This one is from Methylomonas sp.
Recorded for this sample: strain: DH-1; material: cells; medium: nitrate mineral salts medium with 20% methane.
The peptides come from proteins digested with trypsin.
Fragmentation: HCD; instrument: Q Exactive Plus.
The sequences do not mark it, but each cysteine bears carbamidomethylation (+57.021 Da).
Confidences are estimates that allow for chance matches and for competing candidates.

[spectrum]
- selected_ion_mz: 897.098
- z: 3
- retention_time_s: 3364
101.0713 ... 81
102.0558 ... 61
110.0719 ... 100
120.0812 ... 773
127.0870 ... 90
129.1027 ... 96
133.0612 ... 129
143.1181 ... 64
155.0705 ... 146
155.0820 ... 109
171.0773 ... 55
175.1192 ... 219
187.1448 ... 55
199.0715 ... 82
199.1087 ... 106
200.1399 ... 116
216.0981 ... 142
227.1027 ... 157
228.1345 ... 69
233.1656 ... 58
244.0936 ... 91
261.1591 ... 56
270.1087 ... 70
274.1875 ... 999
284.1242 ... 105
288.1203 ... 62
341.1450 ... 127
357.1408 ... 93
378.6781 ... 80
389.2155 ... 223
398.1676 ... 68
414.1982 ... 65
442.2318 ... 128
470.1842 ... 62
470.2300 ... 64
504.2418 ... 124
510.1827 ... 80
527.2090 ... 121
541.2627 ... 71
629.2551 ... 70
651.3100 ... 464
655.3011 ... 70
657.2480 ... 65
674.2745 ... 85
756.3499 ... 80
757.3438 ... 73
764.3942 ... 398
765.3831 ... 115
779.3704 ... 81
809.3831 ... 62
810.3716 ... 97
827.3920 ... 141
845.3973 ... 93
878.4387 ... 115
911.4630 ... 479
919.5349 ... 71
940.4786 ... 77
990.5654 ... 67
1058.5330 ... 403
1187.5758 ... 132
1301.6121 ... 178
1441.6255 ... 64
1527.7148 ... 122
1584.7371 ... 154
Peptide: QSTGIADTALFGPENEFFIFDDVR, probability 99%
Mods: none | Bonds covered: 14 of 23 | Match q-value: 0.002 | Specificity: one end was not made by the enzyme | Residues whose order the peaks leave open: Q1-S2, T3-A9, L10-F11, P13-E14
Fragment annotation: y1 +R 175.1192, y2 +V 274.1875, y3 +D 389.2155, y4 +D 504.2418, y5 +F 651.3100, y6 +I 764.3942, y7 +F 911.4630, y8 +F 1058.5330, y9 +E 1187.5758, y10 +N 1301.6121, y12 +PE 1527.7148, y13 +G 1584.7371, b2 +QS 216.0981, b9 845.3973, b2-NH3 199.0715, b4-NH3 357.1408, b5-NH3 470.2300, b6-NH3 541.2627, b7-H2O 655.3011, b8-H2O 756.3499, b8-NH3 757.3438, b9-H2O 827.3920, b10-H2O 940.4786, a1 101.0713, internal GP-CO 127.0870, internal GP 155.0820, internal PE-CO 199.1087, internal PE 227.1027, internal LF-CO 233.1656, internal EN 244.0936, internal LF 261.1591, internal ADT-H2O 270.1087, internal GPE 284.1242, internal ADT 288.1203, internal PEN 341.1450, internal GPEN 398.1676, imm. E 102.0558, imm. F 120.0812